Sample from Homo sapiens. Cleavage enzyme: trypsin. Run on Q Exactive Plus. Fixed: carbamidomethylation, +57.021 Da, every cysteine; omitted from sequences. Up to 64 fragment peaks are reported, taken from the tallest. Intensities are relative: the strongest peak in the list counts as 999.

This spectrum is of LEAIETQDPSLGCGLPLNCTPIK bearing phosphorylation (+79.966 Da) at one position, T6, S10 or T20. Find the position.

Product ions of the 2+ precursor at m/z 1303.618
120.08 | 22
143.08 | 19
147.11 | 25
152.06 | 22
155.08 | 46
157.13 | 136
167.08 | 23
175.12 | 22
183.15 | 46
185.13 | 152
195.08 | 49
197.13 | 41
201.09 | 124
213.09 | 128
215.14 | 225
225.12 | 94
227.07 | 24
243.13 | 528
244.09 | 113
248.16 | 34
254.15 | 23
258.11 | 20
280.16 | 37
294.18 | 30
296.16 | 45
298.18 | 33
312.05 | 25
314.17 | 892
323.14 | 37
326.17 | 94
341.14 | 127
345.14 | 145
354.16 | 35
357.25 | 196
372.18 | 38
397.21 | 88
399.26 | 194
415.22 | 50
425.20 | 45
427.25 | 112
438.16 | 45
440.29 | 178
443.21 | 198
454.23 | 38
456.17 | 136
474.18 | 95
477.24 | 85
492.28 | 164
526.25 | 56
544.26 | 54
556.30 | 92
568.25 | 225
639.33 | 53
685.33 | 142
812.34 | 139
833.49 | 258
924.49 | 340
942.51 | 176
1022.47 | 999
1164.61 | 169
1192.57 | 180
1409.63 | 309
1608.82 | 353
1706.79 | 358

The location is T20: LEAIETQDPSLGCGLPLNCT[Phospho]PIK. The modification must be on T20, not on S10, to fit y8 at 1022.47, y10 at 1192.57 and y12 at 1409.63. There is a fit between y8 at 1022.47, y12 at 1409.63 and y15 at 1706.79 and T20, and none between y8 at 1022.47, y12 at 1409.63 and y15 at 1706.79 and T6.

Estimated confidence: 0.99
Peaks accounted for: 147.11 = y1, 357.25 = y3, 812.34 = y6, 1022.47 = y8, 1192.57 = y10, 1409.63 = y12, 1706.79 = y15, 243.13 = b2, 314.17 = b3, 427.25 = b4, 556.30 = b5, 440.29 = y4-98, 924.49 = y8-98, 1608.82 = y15-98, 225.12 = b2-18, 296.16 = b3-18, 639.33 = b6-18, 215.14 = a2, 399.26 = a4, 157.13 = internal AI-28, 185.13 = internal AI, 201.09 = internal EA, 213.09 = internal DP, 244.09 = internal QD, 280.16 = internal PSL-18, 298.18 = internal PSL, 341.14 = internal QDP, 345.14 = internal TQD, 415.22 = internal AIET, 443.21 = internal EAIE, 474.18 = internal ETQD